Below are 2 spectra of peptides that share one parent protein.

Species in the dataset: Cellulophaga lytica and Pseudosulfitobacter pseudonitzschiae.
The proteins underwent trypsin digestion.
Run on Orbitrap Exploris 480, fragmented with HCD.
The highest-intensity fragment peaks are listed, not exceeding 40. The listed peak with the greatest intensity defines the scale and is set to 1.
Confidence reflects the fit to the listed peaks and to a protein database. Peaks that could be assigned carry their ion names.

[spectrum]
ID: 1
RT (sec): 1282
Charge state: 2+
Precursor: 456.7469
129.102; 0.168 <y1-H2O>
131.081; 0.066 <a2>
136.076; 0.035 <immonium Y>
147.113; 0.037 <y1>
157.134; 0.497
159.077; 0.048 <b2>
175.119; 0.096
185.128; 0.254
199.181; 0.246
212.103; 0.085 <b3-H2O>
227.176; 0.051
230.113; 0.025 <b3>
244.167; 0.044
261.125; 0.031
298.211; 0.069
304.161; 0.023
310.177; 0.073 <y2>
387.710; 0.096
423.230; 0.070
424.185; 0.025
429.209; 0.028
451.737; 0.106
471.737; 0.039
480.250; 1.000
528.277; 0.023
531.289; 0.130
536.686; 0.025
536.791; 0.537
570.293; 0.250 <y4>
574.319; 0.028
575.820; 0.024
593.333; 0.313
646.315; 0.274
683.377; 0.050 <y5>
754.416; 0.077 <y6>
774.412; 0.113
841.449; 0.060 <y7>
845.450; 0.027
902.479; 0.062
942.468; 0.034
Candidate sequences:
1. ASALPYYK | almost certain, 99%
Probable second peptide in the scan: AILIGGAKDNLER (3+), giving y1 175.119, b2 185.128, b3 298.211, y2 304.161, y4 531.289, y5 646.315, y6 774.412, y7 845.450

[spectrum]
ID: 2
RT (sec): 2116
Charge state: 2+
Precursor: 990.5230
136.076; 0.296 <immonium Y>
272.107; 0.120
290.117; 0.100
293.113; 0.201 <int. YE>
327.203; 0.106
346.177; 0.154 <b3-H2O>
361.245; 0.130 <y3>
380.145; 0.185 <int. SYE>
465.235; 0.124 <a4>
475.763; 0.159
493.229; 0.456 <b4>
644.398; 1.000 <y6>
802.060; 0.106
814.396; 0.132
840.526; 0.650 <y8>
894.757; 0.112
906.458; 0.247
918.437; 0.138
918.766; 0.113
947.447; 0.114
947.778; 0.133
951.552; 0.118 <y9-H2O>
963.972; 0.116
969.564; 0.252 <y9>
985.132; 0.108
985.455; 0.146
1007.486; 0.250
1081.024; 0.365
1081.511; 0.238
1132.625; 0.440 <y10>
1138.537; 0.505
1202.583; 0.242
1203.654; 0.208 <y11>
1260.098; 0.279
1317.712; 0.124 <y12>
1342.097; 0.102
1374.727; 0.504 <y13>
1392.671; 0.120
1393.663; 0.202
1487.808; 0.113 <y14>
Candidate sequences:
1. LSYEIGNAYEPVPSVLTK | almost certain, 99%

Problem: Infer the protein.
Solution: Tetratricopeptide TPR_1 repeat-containing protein (Celly_2286, F0RGB5, Cellulophaga lytica).

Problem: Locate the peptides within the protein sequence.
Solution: LSYEIGNAYEPVPSVLTK (348-365), ASALPYYK (764-771).

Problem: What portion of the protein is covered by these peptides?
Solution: Of 995 residues, they cover 26 (3%).